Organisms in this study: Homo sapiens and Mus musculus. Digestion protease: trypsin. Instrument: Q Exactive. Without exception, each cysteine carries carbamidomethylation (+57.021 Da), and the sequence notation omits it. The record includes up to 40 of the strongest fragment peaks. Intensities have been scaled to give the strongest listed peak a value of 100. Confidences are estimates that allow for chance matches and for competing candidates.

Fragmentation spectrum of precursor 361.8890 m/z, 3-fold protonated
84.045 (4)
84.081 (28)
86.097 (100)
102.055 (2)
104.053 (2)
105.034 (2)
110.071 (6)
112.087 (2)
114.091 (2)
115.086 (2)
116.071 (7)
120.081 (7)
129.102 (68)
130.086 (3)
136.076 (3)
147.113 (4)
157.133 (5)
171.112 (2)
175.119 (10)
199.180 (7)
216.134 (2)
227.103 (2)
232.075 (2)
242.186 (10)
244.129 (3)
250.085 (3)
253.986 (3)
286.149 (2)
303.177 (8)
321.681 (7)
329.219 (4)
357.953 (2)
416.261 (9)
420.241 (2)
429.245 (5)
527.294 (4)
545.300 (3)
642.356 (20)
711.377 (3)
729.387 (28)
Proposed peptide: ILKSPEIQR, 99%
Modifications: none | Molecular formula: C48H86N14O14 | Calculated mass: 1082.6448 Da | Intensity explained: 68% | Backbone bonds with an ion: 7 of 8 | Order not fixed by the main ion series: none
Annotated peaks: {"84.045": "immonium E-H2O", "84.081": "immonium K-NH3", "86.097": "immonium L/I", "102.055": "immonium E", "112.087": "immonium R-NH3", "175.119": "y1", "199.180": "a2", "216.134": "internal KS", "227.103": "internal PE", "242.186": "internal LK", "286.149": "y2-NH3", "303.177": "y2", "321.681": "y5++", "329.219": "internal LKS", "416.261": "y3", "420.241": "y7-H2O++", "429.245": "y7++", "527.294": "y4-H2O", "545.300": "y4", "642.356": "y5", "711.377": "y6-H2O", "729.387": "y6"}